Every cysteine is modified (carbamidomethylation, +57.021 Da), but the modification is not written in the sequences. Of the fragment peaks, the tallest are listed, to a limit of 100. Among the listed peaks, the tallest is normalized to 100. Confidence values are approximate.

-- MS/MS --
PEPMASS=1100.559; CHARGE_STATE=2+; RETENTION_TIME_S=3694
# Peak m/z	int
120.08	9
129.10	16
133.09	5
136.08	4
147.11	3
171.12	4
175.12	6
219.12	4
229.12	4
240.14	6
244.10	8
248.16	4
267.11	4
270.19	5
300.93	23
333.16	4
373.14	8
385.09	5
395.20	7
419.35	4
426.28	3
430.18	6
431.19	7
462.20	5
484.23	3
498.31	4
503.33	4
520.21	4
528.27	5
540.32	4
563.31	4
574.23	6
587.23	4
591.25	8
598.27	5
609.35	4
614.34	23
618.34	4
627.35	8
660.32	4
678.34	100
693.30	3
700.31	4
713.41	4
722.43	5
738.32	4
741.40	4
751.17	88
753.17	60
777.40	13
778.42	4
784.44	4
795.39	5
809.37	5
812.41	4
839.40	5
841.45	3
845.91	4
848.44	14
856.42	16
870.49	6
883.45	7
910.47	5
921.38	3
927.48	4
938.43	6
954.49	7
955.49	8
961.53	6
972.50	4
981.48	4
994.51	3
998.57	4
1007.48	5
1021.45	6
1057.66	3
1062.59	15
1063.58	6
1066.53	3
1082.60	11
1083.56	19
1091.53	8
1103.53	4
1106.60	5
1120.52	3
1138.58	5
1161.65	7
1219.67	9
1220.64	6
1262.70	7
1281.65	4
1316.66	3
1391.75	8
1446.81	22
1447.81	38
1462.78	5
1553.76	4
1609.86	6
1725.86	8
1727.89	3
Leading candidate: AFNEEFAETVTLAVPWM[Oxidation]TK (90%)
Mods: oxidation on M17 | Theoretical neutral mass: 2199.0558 Da | Matched intensity: 35% | From protein: Acyl-CoA thioesterase (RAK27_09930, A0AAW9JWI2) | Residues: 161-179 | Species: Carnobacterium maltaromaticum
Annotation: y1 = 147.11, y2 = 248.16, y3 = 395.20, y5 = 678.34, y6 = 777.40, y7 = 848.44, y8 = 961.53, y9 = 1062.59, y10 = 1161.65, y11 = 1262.70, y12 = 1391.75, y13 = 1462.78, y14 = 1609.86, b2 = 219.12, b3 = 333.16, b4 = 462.20, b5 = 591.25, b6 = 738.32, y1-H2O = 129.10, y5-CH4SO = 614.34, y5-H2O = 660.32, y6-CH4SO = 713.41, b5-NH3 = 574.23, b8-NH3 = 921.38, b9-H2O = 1021.45, b10-H2O = 1120.52, NEE internal = 373.14, FNEE internal = 520.21, imm. F = 120.08

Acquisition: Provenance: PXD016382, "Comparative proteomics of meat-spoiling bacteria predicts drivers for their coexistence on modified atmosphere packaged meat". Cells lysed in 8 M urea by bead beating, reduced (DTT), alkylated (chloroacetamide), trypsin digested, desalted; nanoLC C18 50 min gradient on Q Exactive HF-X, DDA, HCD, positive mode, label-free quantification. Recorded for this sample: material: bacterial cells; medium: meat simulation medium; time: exponential growth phase. Protease for the digest: trypsin. Note that the data were acquired on Q Exactive HF-X with HCD fragmentation.